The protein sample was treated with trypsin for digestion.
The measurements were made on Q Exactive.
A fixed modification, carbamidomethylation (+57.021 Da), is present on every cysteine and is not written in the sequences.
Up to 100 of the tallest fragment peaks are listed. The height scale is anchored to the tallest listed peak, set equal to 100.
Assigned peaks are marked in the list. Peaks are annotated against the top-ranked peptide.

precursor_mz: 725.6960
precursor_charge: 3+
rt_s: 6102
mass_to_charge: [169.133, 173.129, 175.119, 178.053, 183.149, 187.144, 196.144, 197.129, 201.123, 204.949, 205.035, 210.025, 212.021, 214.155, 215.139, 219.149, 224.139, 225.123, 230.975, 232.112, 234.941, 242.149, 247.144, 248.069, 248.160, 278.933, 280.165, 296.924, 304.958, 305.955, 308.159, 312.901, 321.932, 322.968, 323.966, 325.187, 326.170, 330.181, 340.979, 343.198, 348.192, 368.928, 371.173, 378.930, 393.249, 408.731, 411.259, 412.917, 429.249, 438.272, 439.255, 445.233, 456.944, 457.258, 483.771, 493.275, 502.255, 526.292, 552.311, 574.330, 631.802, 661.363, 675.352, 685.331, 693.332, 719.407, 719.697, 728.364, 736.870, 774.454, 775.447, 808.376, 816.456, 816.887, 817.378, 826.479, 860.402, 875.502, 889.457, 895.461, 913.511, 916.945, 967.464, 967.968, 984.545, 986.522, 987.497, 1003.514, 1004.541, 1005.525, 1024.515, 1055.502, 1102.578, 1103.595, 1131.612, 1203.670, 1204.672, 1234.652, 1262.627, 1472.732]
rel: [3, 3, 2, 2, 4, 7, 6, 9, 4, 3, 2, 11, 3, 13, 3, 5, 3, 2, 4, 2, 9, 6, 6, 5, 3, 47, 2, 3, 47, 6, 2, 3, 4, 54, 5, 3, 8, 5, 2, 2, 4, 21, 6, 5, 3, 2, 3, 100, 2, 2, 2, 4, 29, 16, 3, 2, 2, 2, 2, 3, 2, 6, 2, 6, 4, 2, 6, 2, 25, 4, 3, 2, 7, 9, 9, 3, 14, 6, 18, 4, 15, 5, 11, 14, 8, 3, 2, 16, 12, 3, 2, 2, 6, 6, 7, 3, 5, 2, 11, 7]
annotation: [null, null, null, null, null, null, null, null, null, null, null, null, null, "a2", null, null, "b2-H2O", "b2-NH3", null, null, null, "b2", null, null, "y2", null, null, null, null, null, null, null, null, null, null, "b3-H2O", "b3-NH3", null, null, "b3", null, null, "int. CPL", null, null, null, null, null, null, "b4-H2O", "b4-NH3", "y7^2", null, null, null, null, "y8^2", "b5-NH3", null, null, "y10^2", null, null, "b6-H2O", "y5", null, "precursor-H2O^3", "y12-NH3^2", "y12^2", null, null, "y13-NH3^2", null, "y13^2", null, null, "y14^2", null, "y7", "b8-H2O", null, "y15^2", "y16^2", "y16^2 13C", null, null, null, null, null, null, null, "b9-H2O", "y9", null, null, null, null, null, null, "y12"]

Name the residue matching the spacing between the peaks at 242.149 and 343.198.
Measured gap 101.049 versus residue mass 101.048: a match to threonine (T).

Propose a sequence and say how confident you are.
QLTLSCPLCVNPVCRETK
Estimated probability: 99%
Likely interfering peptide: FVTVQTISGTGALR [z=2] - y1 175.119, b2 247.144, b3 348.192, y6 574.330, y7 661.363, y12 1203.670